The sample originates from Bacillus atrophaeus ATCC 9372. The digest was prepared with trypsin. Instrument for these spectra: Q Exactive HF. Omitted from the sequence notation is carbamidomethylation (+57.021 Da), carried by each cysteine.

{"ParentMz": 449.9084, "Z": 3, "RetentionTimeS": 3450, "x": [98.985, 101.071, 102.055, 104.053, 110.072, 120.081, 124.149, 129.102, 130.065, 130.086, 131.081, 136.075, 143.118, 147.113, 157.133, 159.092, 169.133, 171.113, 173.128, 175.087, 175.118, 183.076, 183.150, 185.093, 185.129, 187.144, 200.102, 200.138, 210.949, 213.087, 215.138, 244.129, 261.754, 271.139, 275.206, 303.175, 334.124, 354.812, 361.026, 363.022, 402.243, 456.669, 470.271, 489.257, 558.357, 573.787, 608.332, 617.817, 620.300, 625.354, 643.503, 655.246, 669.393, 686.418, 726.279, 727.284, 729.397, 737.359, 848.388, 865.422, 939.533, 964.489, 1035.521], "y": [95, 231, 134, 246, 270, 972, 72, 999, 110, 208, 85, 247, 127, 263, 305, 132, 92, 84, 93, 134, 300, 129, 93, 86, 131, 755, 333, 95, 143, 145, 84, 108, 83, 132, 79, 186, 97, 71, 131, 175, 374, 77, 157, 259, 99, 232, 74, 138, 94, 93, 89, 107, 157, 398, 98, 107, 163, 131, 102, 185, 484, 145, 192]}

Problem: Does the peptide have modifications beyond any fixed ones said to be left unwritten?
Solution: Modified: yes (oxidation on M8).

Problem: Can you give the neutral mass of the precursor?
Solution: 1346.703 Da, the result of (m/z minus 1.00728) times 3.

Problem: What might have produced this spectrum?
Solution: IAQAVQEM[Oxidation]WKK
Conf.: secure, 99%

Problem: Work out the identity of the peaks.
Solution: imm. Q at 101.071, imm. E at 102.055, imm. M at 104.053, y1-H2O at 129.102, y1-NH3 at 130.086, y1 at 147.113, a2 at 157.133, imm. W at 159.092, b2 at 185.129, int. AQA at 271.139, y2 at 275.206, y9-NH3(2+) at 573.787, y4 at 608.332, y10(2+) at 617.817, y5 at 737.359, y6-NH3 at 848.388, y6 at 865.422, y7 at 964.489, y8 at 1035.521